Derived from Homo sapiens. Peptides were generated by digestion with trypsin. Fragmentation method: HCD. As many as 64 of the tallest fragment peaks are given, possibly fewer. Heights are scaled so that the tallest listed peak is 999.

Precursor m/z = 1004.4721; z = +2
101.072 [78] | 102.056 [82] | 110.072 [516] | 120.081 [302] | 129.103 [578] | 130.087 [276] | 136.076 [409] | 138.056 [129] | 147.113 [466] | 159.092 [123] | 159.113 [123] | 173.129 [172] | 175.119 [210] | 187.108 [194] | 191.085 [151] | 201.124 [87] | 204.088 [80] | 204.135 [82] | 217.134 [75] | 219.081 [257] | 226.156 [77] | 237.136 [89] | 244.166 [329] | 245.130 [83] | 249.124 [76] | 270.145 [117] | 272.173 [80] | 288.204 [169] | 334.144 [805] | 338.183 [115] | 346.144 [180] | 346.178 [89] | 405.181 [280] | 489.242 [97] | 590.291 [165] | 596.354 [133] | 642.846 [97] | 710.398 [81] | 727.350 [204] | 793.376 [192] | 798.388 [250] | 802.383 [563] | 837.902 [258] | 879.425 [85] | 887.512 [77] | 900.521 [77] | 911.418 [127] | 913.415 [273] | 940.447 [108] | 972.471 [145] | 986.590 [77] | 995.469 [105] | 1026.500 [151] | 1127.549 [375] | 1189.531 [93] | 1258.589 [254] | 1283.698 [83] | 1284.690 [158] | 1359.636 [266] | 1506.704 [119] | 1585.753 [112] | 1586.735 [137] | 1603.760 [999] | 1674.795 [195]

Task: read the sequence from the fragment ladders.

A precursor at m/z 1004.4721 with charge 2+ means a neutral mass of 2006.930 Da.

y ions in order from the C-terminus, measured from water plus a proton (19.018):
y1 147.113: +128.095 = K
y2 204.135: +57.022 = G
y? 489.242: +285.107 = residues not identified by this step
y? 590.291: +101.049 = T
y? 727.350: +137.059 = H
y? 798.388: +71.038 = A
y? 913.415: +115.027 = D
y? 1026.500: +113.085 = L/I
y? 1127.549: +101.049 = T
y? 1258.589: +131.040 = M
y? 1359.636: +101.047 = T
y? 1506.704: +147.068 = F
y? 1603.760: +97.056 = P
y? 1674.795: +71.035 = A
Delta (MH+ - last y): 333.14 = a gap, perhaps F + W

The b ions, taken from the N-terminus, build up from a proton (1.007):
b2 187.108: +186.101 = a gap, perhaps S + V
b3 334.144: +147.036 = M(+15.99)
b4 405.181: +71.037 = A

Reading, N- to C-terminus: {186.101}M(ox)APFTMTLDAHT{285.107}GK (unresolved stretches are given as masses). Leu and Ile weigh the same, so both are written L.

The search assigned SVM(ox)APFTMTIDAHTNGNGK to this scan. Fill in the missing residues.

The gap of 186.101 is SV, calculated 186.100.
The gap of 285.107 is NGN, calculated 285.107.
The whole peptide comes to 2006.919 Da, against 2006.930 measured.

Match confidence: 0.99
Fragment matches:
ion	m/z
immonium H	110.072
immonium F	120.081
y1-H2O	129.103
y1-NH3	130.087
y1	147.113
a2	159.113
b2	187.108
internal M(ox)A-CO	191.085
y2	204.135
internal PF-CO	217.134
internal M(ox)A	219.081
internal PF	245.130
internal FT	249.124
b3-CH4SO	270.145
b3	334.144
internal PFT	346.178
b4	405.181
y5	489.242
y6	590.291
y7	727.350
y15-H2O^2+	793.376
y8	798.388
y15^2+	802.383
y16^2+	837.902
y17-CH4SO^2+	879.425
y17^2+	911.418
y9	913.415
p-CH4SO^2+	972.471
p-H2O^2+	995.469
y10	1026.500
y11	1127.549
y12	1258.589
y13	1359.636
y14	1506.704
y15-H2O	1585.753
y15-NH3	1586.735
y15	1603.760
y16	1674.795